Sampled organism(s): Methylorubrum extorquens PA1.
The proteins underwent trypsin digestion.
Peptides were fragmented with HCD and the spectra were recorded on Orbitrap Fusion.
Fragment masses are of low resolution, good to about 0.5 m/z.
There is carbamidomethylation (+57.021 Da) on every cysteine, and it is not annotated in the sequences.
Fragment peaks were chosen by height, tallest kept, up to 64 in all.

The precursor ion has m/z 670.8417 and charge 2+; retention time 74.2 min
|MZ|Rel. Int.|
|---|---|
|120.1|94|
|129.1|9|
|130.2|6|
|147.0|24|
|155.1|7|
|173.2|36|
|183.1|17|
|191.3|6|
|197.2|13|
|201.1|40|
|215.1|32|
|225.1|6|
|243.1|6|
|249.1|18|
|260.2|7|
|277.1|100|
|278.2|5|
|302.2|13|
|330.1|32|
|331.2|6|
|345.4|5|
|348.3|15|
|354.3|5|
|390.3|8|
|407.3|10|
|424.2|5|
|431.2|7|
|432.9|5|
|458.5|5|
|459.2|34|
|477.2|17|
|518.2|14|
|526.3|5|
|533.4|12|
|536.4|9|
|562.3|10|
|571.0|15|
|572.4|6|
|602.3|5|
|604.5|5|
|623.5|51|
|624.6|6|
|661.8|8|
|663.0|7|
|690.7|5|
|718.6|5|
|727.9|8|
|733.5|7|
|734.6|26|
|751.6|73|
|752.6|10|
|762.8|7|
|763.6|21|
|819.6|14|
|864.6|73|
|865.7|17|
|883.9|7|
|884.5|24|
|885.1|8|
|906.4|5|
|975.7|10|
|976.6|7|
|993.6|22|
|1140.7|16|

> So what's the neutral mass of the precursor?
Computed: 1339.669 Da. Method: (m/z − 1.00728) × 2.

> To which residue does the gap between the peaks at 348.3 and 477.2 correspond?
A difference of 128.9 is observed; it matches glutamate (E), residue mass 129.0.

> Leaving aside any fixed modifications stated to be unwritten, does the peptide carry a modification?
No modification to report.

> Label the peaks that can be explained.
260.2 → y2
407.3 → y3
536.4 → y4
623.5 → y5
751.6 → y6
864.6 → y7
432.9 → y7²⁺
993.6 → y8
1140.7 → y9
571.0 → y9²⁺
201.1 → b2
348.3 → b3
477.2 → b4
718.6 → b6
129.1 → y1-H2O
390.3 → y3-NH3
733.5 → y6-H2O
975.7 → y8-H2O
183.1 → b2-H2O
330.1 → b3-H2O
459.2 → b4-H2O
572.4 → b5-H2O
173.2 → a2
661.8 → precursor-H2O²⁺
120.1 → imm. F
624.6 → y5 isotope
752.6 → y6 isotope
865.7 → y7 isotope

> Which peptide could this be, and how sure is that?
EAFEIQSEFLK
Probability: 99%